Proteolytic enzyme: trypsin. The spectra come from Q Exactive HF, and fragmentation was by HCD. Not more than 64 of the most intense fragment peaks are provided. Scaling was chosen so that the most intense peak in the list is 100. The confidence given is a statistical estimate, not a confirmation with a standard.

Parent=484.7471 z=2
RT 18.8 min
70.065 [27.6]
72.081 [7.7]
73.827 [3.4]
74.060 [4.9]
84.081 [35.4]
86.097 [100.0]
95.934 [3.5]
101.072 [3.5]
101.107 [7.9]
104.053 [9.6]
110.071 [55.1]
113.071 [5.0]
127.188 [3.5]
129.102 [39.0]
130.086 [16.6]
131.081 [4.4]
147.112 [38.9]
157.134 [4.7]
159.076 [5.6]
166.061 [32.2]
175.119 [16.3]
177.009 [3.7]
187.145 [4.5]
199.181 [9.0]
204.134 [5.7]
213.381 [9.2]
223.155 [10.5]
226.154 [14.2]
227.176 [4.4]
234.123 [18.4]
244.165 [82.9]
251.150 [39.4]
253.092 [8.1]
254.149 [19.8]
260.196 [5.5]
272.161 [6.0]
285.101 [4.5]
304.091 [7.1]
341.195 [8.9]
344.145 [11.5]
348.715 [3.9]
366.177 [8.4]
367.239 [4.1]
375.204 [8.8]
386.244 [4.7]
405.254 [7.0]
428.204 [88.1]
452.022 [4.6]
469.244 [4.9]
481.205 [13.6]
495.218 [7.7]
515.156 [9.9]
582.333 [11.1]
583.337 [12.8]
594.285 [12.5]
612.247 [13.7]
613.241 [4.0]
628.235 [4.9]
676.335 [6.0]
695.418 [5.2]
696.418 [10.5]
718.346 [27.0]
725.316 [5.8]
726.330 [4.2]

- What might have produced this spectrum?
  1) IHDEVMPK, 99%

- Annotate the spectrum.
    147.112 y1
  244.165 y2
  375.204 y3
  718.346 y6
  428.204 y7^2+
  251.150 b2
  366.177 b3
  495.218 b4
  594.285 b5
  129.102 y1-H2O
  130.086 y1-NH3
  226.154 y2-H2O
  223.155 a2
  253.092 internal HD
  344.145 internal DEV
  481.205 internal HDEV
  70.065 Imm-P
  72.081 Imm-V
  84.081 Imm-K-NH3
  86.097 Imm-L/I
  101.107 Imm-K
  104.053 Imm-M
  110.071 Imm-H
Apparently also in the isolation window: GTLLIQHGK (2+), giving b2 159.076, y2 204.134, b3 272.161, y3 341.195, y5 582.333, y6 695.418